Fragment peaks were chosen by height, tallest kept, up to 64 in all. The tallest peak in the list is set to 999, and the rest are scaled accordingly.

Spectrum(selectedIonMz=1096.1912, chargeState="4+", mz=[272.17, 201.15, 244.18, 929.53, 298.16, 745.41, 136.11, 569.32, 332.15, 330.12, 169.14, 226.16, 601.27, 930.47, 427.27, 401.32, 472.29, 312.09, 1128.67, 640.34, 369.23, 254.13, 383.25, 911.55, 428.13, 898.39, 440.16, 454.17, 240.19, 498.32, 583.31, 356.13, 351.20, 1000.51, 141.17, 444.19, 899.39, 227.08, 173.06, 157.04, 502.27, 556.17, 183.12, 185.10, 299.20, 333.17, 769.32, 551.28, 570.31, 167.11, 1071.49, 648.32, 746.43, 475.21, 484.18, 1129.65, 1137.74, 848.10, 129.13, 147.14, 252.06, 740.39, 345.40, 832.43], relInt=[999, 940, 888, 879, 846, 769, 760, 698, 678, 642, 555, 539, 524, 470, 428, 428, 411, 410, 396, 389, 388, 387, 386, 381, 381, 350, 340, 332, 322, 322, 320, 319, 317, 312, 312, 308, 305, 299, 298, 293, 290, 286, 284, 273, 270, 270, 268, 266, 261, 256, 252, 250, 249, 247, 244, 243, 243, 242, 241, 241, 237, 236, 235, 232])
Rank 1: no reliable match

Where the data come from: Source species: Mus musculus. Note that the instrument was Orbitrap Fusion Lumos. MS2 resolution: low (0.5 m/z tolerance).